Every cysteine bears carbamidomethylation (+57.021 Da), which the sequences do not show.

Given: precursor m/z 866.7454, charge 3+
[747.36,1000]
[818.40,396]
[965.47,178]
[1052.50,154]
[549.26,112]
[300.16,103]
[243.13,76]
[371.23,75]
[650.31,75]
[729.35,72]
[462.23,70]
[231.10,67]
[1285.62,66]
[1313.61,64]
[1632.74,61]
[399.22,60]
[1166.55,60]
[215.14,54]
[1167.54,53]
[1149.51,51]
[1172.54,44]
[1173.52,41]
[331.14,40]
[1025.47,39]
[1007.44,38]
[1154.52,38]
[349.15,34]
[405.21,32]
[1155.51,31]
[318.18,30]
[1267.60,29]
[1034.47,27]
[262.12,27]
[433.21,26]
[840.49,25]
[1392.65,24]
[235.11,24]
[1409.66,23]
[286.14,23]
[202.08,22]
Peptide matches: {"IEGVFSGTM[+15.9949]SFLFNSFAPTSGSGGGK": "very strong, 99%"}
Mods: oxidation on M9; Molecular formula: C116H172N28O38S; Theoretical neutral mass: 2597.2108 Da; Mass error: +1.4 ppm; Explained intensity: 89%; Cleavages seen: 15 of 25; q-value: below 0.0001; Species: Sordaria macrospora; Precursor neutral mass: 2597.214 Da; Stretches of unproven order: I1-E2, F5-S10, F11-L12, G23-K26
What each peak is: {"747.36": "y9", "818.40": "y10", "965.47": "y11", "1052.50": "y12", "549.26": "y7", "300.16": "b3", "243.13": "b2", "371.23": "a4", "650.31": "y8", "729.35": "y9-H2O", "462.23": "y6", "1285.62": "b12", "1313.61": "y14", "399.22": "b4", "1166.55": "y13", "215.14": "a2", "1149.51": "y13-NH3", "331.14": "int(FNS-H2O)", "1025.47": "b10", "1007.44": "b10-H2O", "1154.52": "b11-H2O", "349.15": "int(FNS)", "405.21": "y5", "318.18": "y4", "1267.60": "b12-H2O", "262.12": "int(FN)", "433.21": "int(EGVF)", "235.11": "int(FS)", "1409.66": "y15-NH3", "286.14": "int(EGV)", "202.08": "int(NS)"}

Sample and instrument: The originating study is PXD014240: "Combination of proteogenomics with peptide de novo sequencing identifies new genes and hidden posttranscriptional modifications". Derived from Sordaria macrospora. Sample conditions: strain: R19027 (wild type); genotype: wild type; genome: PRJNA391581; material: mycelium; time: 7 days; medium: BMM liquid medium; method: trypsin digestion, pH 8. Digestion was done with trypsin.